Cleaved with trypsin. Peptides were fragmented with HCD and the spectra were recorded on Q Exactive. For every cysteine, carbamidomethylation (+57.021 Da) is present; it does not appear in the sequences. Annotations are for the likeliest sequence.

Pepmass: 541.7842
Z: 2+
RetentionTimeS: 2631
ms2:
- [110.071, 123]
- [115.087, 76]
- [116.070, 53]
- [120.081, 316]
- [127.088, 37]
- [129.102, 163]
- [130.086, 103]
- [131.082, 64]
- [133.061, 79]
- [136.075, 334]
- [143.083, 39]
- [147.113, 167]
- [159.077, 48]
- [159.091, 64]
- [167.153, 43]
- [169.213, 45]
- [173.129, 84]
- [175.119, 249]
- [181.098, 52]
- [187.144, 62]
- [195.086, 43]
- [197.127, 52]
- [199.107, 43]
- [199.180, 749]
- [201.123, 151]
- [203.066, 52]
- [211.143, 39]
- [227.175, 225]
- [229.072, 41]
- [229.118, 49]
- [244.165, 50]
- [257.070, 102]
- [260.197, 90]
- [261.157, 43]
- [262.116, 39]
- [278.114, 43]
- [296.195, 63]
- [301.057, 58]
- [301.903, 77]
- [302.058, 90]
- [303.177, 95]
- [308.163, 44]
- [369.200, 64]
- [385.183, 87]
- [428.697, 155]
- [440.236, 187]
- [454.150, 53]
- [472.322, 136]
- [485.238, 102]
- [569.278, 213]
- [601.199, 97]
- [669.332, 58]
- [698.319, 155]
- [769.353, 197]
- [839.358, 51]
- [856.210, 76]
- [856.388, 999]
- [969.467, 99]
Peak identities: 110.071 imm. H; 131.082 internal SA-CO; 159.077 internal SA; 173.129 internal LS-CO; 175.119 y1; 199.180 a2; 201.123 internal LS; 227.175 b2; 296.195 b3-H2O; 303.177 y2; 385.183 y6++; 428.697 y7++; 440.236 y3; 485.238 y8++; 569.278 y4; 698.319 y5; 769.353 y6; 839.358 y7-NH3; 856.388 y7; 969.467 y8
Likeliest peptide: LLSAEEHQR [0.99]
Modifications: none
Chemical formula: C45H75N15O16
Theoretical neutral mass: 1081.5516 Da
Matched intensity: 57%
Measured neutral mass: 1081.554 Da
Order taken from the database: none